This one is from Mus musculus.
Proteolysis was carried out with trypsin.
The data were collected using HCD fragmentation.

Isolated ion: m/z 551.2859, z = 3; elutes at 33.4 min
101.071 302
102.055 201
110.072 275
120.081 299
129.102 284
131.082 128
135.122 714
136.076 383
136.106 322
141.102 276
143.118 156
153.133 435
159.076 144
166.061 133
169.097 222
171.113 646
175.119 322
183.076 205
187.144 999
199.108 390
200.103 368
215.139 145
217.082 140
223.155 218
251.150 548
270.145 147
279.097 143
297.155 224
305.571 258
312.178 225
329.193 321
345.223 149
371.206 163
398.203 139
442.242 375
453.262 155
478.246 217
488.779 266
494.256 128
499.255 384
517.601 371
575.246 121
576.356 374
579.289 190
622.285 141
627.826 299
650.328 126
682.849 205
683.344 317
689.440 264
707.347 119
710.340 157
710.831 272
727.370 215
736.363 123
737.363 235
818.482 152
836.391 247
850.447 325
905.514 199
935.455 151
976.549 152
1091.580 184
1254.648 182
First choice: TPAQYDASELK(+6)ASMK(+6)
Confidence: confident
PTMs: a heavy SILAC label on K11 and a heavy SILAC label on K15 | Molecular formula: C58[13C]12H114N18O25S | Precursor mass error: +2.0 ppm | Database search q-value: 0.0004 | From protein: Annexin A2 (Anxa2, P07356) | Position in protein: 105-119 | Protein's organism: Mus musculus | Observed mass: 1650.836 Da
Peaks accounted for: 153.133 -> y1 +K(+6) | 371.206 -> y3 +SM | 442.242 -> y4 +A | 576.356 -> y5 +K(+6) | 689.440 -> y6 +L | 345.223 -> y6++ | 818.482 -> y7 +E | 905.514 -> y8 +S | 453.262 -> y8++ | 976.549 -> y9 +A | 488.779 -> y9++ | 1091.580 -> y10 +D | 1254.648 -> y11 +Y | 627.826 -> y11++ | 727.370 -> y13++ +AQ | 517.601 -> y14+++ +P | 199.108 -> b2 +TP | 270.145 -> b3 +A | 398.203 -> b4 +Q | 135.122 -> y1-H2O | 136.106 -> y1-NH3 | 682.849 -> y12-H2O++ | 683.344 -> y12-NH3++ | 171.113 -> a2 | 297.155 -> internal PAQ | 575.246 -> internal PAQYD | 101.071 -> Q immonium | 102.055 -> E immonium | 136.076 -> Y immonium